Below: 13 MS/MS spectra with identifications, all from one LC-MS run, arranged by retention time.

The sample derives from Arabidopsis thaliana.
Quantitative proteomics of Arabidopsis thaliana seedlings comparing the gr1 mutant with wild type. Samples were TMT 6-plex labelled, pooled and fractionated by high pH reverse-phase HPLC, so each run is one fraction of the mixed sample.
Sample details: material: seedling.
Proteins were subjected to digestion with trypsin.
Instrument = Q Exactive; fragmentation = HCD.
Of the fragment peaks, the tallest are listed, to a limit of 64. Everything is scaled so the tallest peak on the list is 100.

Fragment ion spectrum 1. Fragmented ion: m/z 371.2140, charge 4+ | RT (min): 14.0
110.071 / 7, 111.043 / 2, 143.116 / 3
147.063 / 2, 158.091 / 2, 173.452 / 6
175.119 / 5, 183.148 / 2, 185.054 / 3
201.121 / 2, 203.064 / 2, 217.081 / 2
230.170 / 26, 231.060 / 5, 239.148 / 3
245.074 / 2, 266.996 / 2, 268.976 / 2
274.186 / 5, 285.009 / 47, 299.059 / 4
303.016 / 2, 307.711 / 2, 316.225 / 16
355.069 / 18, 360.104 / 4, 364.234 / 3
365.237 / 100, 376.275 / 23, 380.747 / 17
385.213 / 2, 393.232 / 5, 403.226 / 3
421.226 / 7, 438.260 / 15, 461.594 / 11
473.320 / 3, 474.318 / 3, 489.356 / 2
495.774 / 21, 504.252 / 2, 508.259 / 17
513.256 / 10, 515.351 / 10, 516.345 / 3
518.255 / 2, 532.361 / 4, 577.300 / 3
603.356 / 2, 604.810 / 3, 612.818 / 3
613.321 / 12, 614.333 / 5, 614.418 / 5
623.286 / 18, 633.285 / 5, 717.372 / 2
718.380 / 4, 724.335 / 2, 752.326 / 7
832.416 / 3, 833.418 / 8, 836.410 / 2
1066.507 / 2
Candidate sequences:
1. (tmt)-VYDDEVRK(tmt), 99%
Bond coverage: 6 of 7
Peak identities: y1 376.275, y3++ 316.225, y4++ 380.747, y5++ 438.260, y6++ 495.774, y7++ 577.300, y2-NH3 515.351, y3-NH3 614.418, y3-NH3++ 307.711, internal-DDE 360.104, intact tag 230.170

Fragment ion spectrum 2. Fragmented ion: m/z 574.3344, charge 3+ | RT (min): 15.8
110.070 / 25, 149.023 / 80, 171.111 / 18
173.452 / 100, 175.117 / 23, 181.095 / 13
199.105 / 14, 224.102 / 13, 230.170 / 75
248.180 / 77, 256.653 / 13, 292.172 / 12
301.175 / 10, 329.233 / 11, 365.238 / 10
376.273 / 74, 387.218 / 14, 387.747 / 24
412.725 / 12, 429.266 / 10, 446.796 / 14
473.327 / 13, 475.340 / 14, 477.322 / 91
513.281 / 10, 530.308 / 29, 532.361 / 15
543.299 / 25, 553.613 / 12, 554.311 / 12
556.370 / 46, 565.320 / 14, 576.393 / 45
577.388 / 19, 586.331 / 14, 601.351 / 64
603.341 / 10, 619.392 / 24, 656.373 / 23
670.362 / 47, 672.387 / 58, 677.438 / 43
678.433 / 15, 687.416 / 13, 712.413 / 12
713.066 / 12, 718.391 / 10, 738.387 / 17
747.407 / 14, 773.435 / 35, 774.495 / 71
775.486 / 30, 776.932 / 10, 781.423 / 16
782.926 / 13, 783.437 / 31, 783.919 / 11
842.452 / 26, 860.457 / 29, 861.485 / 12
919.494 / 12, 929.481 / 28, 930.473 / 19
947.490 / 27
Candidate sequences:
1. (tmt)-AQTAATSSPTVTK(tmt), 99%
Bond coverage: 11 of 12
Peak identities: y1 376.273, y2 477.322, y3 576.393, y4 677.438, y5 774.495, y5++ 387.747, b2 429.266, b3 530.308, b4 601.351, b5 672.387, b6 773.435, b7 860.457, b8 947.490, b3-NH3 513.281, b7-H2O 842.452, b8-H2O 929.481, b8-NH3 930.473, intact tag 230.170

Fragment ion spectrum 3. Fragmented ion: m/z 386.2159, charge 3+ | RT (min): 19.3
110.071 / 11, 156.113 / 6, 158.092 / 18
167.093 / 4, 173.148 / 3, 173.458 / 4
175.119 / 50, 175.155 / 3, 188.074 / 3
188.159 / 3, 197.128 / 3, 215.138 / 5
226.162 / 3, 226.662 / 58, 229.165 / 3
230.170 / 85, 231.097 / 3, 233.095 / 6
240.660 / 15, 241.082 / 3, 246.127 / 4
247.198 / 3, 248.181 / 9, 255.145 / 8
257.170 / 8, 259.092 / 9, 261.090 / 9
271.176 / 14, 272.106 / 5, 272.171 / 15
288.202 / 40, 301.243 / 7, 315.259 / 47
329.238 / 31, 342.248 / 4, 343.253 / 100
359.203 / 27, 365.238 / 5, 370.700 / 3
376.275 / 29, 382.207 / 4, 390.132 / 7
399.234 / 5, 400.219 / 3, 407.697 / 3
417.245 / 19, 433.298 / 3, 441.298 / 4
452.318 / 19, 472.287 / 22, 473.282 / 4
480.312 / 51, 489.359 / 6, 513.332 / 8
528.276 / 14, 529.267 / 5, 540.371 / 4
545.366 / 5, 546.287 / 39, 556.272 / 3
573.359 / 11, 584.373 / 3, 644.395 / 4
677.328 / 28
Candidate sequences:
1. (tmt)-LHMEELR, 99%
Bond coverage: 6 of 6
Peak identities: y1 175.119, y2 288.202, y3 417.245, y4 546.287, y5 677.328, y6++ 407.697, b1 343.253, b2 480.312, b2++ 240.660, b4++ 370.700, y1-NH3 158.092, y2-NH3 271.176, y3-H2O 399.234, y3-NH3 400.219, y4-H2O 528.276, a1 315.259, a2 452.318, internal-EE-CO 231.097, internal-ME-CO 233.095, internal-EE-H2O 241.082, internal-EE 259.092, internal-ME 261.090, internal-MEE 390.132, imm H 110.071, intact tag 230.170

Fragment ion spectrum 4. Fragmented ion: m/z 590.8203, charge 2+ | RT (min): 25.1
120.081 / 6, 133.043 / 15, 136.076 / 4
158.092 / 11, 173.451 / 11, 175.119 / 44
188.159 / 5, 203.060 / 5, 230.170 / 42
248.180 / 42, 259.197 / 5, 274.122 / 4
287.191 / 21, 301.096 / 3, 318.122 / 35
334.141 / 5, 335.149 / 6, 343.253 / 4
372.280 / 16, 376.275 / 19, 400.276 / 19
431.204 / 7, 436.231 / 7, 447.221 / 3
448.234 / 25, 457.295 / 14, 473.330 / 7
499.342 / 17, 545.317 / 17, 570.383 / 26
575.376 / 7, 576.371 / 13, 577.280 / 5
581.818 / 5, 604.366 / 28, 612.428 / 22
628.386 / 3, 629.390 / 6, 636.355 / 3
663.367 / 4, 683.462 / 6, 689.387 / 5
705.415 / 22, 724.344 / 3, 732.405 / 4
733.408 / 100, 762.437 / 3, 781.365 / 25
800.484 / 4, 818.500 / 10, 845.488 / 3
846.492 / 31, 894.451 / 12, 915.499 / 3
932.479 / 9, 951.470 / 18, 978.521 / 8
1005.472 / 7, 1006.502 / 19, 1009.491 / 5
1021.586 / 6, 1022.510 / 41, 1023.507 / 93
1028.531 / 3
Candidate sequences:
1. (tmt)-GIGFEIC(cam)R, 99%
Bond coverage: 7 of 7
Peak identities: y1 175.119, y2 335.149, y3 448.234, y4 577.280, y5 724.344, y6 781.365, y7 894.451, b1 287.191, b2 400.276, b3 457.295, b4 604.366, b5 733.408, b6 846.492, y1-NH3 158.092, y2-NH3 318.122, y3-NH3 431.204, a1 259.197, a2 372.280, a4 576.371, a5 705.415, a6 818.500, p-H2O++ 581.818, internal-IC(cam) 274.122, internal-GFE 334.141, internal-IGFE 447.221, imm F 120.081, imm C(cam) 133.043, intact tag 230.170

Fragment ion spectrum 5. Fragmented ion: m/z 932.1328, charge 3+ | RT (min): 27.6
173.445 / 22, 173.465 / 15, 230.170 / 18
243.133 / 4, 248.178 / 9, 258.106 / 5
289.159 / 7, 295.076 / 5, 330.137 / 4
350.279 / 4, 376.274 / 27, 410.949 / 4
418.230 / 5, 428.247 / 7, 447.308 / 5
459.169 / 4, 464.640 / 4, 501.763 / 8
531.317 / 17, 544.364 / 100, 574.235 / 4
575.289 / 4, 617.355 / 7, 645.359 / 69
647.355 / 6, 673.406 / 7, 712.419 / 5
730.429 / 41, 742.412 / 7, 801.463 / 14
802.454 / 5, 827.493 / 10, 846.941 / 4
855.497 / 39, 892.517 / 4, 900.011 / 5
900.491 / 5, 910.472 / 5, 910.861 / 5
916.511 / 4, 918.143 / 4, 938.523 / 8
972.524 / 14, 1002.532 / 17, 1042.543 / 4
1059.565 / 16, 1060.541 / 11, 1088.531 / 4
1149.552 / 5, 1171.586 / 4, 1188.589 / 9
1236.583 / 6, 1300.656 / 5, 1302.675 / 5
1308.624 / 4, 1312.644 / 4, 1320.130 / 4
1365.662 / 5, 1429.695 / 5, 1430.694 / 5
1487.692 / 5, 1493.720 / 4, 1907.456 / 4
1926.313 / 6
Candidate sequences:
1. (tmt)-MGINPIM(ox)M(ox)SAGELESGNAGEPAK(tmt), 99%
Bond coverage: 18 of 22
Peak identities: y1 376.274, y2 447.308, y3 544.364, y4 673.406, y5 730.429, y6 801.463, y8 972.524, y9 1059.565, y10 1188.589, b2 418.230, b3 531.317, b4 645.359, b5 742.412, b6 855.497, b7 1002.532, b8 1149.552, b9 1236.583, b12 1493.720, y5-H2O 712.419, y9-NH3 1042.543, y10-NH3 1171.586, b11-CH4SO 1300.656, b12-CH4SO 1429.695, a6 827.493, internal-EL 243.133, internal-AGE 258.106, internal-M(ox)M(ox) 295.076, internal-SGNA 330.137, intact tag 230.170, b12-CH4SO 13C 1430.694

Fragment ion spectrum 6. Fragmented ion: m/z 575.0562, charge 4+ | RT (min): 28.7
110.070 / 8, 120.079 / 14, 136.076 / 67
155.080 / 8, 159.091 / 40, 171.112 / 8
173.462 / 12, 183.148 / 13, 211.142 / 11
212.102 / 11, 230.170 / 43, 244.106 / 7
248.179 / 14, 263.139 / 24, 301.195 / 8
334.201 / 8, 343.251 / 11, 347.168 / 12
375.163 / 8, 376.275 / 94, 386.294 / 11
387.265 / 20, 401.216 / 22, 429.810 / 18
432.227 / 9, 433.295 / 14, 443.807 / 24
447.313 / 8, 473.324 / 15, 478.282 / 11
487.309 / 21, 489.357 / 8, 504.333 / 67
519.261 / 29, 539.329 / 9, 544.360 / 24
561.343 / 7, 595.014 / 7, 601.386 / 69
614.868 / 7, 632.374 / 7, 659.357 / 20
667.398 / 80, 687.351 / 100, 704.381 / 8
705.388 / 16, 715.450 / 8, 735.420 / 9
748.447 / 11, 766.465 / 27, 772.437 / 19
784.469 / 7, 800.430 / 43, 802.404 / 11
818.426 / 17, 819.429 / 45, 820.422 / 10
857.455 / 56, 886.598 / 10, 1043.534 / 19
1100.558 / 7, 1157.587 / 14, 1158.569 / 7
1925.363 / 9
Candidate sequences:
1. (tmt)-SDSPAIGWGGPGGYVYQK(tmt), 99%
Bond coverage: 12 of 17
Peak identities: y1 376.275, y2 504.333, y3 667.398, y3++ 334.201, y4 766.465, b2 432.227, b3 519.261, b5 687.351, b6 800.430, b7 857.455, b8 1043.534, b9 1100.558, b10 1157.587, y2-NH3 487.309, a5 659.357, a6 772.437, internal-GP 155.080, internal-IG 171.112, internal-GGP 212.102, internal-GW 244.106, internal-YV 263.139, internal-PGGY 375.163, imm Y 136.076, imm W 159.091, intact tag 230.170

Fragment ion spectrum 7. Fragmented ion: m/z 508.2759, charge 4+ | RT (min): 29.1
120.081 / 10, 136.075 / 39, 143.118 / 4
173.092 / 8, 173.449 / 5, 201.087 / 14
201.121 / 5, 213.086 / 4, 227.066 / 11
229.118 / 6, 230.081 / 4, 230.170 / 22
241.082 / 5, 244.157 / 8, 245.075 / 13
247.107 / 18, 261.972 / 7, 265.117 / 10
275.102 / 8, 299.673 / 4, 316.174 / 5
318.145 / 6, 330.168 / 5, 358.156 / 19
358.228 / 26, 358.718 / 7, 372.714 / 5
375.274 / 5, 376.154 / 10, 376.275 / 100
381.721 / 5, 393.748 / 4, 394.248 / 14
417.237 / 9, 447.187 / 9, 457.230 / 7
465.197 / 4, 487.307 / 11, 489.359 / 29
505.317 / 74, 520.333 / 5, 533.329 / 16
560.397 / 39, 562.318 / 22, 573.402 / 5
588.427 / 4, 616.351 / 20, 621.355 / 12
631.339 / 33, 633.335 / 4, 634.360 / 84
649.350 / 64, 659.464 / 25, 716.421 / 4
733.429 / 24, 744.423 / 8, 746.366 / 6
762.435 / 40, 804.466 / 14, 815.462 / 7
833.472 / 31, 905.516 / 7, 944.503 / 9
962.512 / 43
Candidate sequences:
1. (tmt)-QFGSLAEYTAVEEK(tmt), 99%
Bond coverage: 12 of 13
Peak identities: y1 376.275, y2 505.317, y3 634.360, y4 733.429, y5 804.466, y6 905.516, b1 358.228, b3 562.318, b4 649.350, b5 762.435, b6 833.472, b7 962.512, y2-H2O 487.307, y2-H2O++ 244.157, y3-H2O 616.351, b4-H2O 631.339, b5-H2O 744.423, b6-H2O 815.462, b7-H2O 944.503, a4 621.355, internal-TA 173.092, internal-AE 201.087, internal-SL 201.121, internal-VE 229.118, internal-YT-H2O 247.107, internal-YT 265.117, internal-AEYT 465.197, imm F 120.081, imm Y 136.075, intact tag 230.170

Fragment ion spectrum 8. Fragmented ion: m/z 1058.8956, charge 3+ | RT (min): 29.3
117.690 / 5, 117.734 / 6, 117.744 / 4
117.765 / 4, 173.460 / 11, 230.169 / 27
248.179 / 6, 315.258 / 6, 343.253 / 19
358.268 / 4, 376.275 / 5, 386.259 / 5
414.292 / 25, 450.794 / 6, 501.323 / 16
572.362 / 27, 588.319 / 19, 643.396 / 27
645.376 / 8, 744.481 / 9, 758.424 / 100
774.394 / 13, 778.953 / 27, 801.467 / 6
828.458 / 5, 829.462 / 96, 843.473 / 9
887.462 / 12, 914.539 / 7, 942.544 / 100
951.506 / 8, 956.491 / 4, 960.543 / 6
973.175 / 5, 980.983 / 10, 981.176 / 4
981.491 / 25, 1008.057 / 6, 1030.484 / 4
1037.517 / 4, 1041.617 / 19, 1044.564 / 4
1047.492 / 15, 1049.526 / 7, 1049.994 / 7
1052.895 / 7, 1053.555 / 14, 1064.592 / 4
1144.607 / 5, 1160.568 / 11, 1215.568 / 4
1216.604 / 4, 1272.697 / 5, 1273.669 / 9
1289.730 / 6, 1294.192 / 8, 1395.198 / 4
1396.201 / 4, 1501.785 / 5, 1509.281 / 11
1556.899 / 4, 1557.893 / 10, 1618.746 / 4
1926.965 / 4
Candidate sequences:
1. (tmt)-GVSDGELC(cam)IISEEPVAPYERPALSK(tmt), 99%
Bond coverage: 13 of 24
Peak identities: y1 376.275, y5 744.481, y6++ 450.794, y9 1289.730, y9++ 645.376, y12 1556.899, y12++ 778.953, y13++ 843.473, y15++ 951.506, y16++ 1008.057, y17++ 1064.592, y18++ 1144.607, y21++ 1294.192, y23++ 1395.198, b2 386.259, b4 588.319, b6 774.394, b7 887.462, b8 1047.492, b9 1160.568, b10 1273.669, y9-NH3 1272.697, a2 358.268, p-H2O+++ 1052.895, intact tag 230.169

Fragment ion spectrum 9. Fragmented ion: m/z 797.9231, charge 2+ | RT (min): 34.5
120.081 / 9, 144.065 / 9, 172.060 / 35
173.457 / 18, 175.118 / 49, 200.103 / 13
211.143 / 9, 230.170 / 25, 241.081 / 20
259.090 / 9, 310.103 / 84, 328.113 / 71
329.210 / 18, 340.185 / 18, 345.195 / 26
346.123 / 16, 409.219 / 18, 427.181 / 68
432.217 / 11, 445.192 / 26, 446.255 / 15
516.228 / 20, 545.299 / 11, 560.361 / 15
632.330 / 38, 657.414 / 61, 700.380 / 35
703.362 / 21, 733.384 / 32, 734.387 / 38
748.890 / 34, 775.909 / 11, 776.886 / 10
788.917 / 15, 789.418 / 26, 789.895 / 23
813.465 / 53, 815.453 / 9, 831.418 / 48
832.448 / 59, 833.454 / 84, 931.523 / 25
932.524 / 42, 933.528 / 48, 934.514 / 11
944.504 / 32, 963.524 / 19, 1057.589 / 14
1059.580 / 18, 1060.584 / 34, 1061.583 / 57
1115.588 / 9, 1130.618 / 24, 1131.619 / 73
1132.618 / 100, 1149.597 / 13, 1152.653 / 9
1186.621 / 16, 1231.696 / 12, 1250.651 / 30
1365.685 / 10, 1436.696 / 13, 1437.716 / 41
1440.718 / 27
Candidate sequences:
1. (tmt)-DTWAQLLEFSR, 99%
Bond coverage: 9 of 10
Peak identities: y1 175.118, y3 409.219, y8 963.524, y9 1149.597, y10 1250.651, b1 345.195, b3 632.330, b4 703.362, b5 831.418, b6 944.504, b7 1057.589, b8 1186.621, p-H2O++ 788.917, p-NH3++ 789.418, imm F 120.081, intact tag 230.170

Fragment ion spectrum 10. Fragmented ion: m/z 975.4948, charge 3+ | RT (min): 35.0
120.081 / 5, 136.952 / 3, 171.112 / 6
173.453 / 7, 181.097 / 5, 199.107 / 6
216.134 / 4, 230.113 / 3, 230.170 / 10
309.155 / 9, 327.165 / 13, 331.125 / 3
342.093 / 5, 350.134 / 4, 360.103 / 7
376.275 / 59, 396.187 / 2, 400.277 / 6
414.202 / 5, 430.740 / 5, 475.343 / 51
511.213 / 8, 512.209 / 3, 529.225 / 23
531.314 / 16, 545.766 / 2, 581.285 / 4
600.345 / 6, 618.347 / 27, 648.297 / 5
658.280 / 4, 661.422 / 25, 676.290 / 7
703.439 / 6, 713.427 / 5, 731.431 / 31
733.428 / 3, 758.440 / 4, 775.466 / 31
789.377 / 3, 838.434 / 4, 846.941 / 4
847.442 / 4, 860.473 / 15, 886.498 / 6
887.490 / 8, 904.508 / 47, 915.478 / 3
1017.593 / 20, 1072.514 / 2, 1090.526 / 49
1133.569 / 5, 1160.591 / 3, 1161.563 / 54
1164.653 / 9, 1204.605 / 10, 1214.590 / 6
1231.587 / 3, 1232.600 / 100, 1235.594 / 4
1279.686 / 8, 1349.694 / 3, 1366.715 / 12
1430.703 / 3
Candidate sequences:
1. (tmt)-GLMSIEDDAAPTQSDFIENWVK(tmt), 99%
Bond coverage: 18 of 21
Peak identities: y1 376.275, y2 475.343, y3 661.422, y4 775.466, y5 904.508, y6 1017.593, y7 1164.653, y8 1279.686, y9 1366.715, y12++ 846.941, b2 400.277, b3 531.314, b4 618.347, b5 731.431, b6 860.473, b8 1090.526, b9 1161.563, b10 1232.600, b12 1430.703, y4-NH3 758.440, y5-H2O 886.498, y9-NH3 1349.694, y12-NH3++ 838.434, b5-H2O 713.427, b8-H2O 1072.514, b10-H2O 1214.590, a5 703.439, a9 1133.569, a10 1204.605, internal-PT-CO 171.112, internal-PT-H2O 181.097, internal-PT 199.107, internal-TQ 230.113, internal-PTQ-H2O 309.155, internal-PTQ 327.165, internal-QSD 331.125, internal-EDD-H2O 342.093, internal-SDF 350.134, internal-EDD 360.103, internal-PTQSD 529.225, internal-PTQSDF 676.290, imm F 120.081, intact tag 230.170, y12++ 13C 847.442

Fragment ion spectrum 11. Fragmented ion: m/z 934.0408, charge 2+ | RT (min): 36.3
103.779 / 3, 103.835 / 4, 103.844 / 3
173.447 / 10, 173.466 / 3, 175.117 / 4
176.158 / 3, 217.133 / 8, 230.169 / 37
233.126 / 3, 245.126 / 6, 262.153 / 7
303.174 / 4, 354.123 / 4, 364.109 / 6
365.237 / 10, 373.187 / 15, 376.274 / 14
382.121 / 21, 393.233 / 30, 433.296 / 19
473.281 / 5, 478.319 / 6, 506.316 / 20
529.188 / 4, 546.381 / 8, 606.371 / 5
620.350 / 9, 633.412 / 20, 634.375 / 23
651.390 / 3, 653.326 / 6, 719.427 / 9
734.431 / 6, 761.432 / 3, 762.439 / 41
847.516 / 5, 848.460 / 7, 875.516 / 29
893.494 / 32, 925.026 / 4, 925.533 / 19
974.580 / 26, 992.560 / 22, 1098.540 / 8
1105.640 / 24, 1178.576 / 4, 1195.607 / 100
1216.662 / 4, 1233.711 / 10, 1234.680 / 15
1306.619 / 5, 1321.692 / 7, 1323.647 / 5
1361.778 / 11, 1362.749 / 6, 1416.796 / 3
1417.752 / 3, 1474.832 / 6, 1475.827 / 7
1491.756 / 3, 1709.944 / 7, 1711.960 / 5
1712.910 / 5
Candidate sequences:
1. (tmt)-YLQQLVMESLGK(tmt), 99%
Bond coverage: 11 of 11
Peak identities: y1 376.274, y2 433.296, y3 546.381, y4 633.412, y6 893.494, y7 992.560, y9 1233.711, y10 1361.778, y11 1474.832, b1 393.233, b2 506.316, b3 634.375, b4 762.439, b5 875.516, b6 974.580, b7 1105.640, b8 1234.680, b9 1321.692, b8-H2O 1216.662, b10-NH3 1417.752, a1 365.237, a2 478.319, a3 606.371, p-H2O++ 925.026, p-NH3++ 925.533, intact tag 230.169, y11 13C 1475.827

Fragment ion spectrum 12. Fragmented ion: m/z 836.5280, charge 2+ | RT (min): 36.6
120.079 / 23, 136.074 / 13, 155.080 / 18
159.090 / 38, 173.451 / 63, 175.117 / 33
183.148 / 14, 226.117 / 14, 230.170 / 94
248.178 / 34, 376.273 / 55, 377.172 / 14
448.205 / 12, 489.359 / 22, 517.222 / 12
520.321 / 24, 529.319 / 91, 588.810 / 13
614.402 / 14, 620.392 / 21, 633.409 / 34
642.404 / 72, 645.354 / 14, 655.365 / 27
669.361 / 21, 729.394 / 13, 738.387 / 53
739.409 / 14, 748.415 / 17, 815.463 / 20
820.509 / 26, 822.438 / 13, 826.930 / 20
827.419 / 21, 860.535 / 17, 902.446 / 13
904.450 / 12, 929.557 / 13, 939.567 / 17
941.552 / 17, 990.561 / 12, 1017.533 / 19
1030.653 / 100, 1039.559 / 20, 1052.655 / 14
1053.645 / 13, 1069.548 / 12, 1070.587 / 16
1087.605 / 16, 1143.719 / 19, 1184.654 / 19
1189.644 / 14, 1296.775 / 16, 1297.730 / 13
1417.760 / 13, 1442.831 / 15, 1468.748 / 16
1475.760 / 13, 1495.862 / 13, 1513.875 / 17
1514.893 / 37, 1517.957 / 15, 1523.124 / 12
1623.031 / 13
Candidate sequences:
1. (tmt)-GLELPLSLMLK(tmt), 99%
Bond coverage: 7 of 10
Peak identities: y1 376.273, y2 489.359, y3 620.392, y5 820.509, y7 1030.653, y8 1143.719, b3 529.319, b4 642.404, b7 939.567, b8 1052.655, b10 1296.775, a4 614.402, intact tag 230.170

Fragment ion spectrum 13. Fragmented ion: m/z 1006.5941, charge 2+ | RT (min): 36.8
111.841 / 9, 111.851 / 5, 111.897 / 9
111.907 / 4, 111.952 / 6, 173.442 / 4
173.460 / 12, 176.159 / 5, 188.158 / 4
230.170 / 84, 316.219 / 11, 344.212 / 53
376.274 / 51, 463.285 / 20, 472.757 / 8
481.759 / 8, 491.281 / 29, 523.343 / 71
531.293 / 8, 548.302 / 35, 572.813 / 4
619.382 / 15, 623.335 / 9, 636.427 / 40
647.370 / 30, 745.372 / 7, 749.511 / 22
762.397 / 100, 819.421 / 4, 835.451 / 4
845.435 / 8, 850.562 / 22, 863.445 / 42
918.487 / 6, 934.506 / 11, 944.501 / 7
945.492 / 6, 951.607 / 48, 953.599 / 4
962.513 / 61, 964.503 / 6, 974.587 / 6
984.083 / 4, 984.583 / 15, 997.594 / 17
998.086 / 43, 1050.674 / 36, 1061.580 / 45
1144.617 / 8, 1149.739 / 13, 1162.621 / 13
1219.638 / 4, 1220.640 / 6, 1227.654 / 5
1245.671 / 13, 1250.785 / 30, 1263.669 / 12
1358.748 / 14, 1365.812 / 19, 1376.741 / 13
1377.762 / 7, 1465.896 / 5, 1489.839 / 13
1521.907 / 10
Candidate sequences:
1. (tmt)-NFGVDTVVTTLIFK(tmt), 99%
Bond coverage: 13 of 13
Peak identities: y1 376.274, y2 523.343, y3 636.427, y4 749.511, y5 850.562, y6 951.607, y7 1050.674, y8 1149.739, y9 1250.785, y10 1365.812, y12 1521.907, b1 344.212, b2 491.281, b3 548.302, b4 647.370, b5 762.397, b6 863.445, b7 962.513, b8 1061.580, b9 1162.621, b10 1263.669, b12 1489.839, b5-NH3 745.372, b6-H2O 845.435, b7-H2O 944.501, b7-NH3 945.492, b9-H2O 1144.617, b10-H2O 1245.671, b11-H2O 1358.748, a1 316.219, a2 463.285, a6 835.451, p-H2O++ 997.594, p-NH3++ 998.086, intact tag 230.170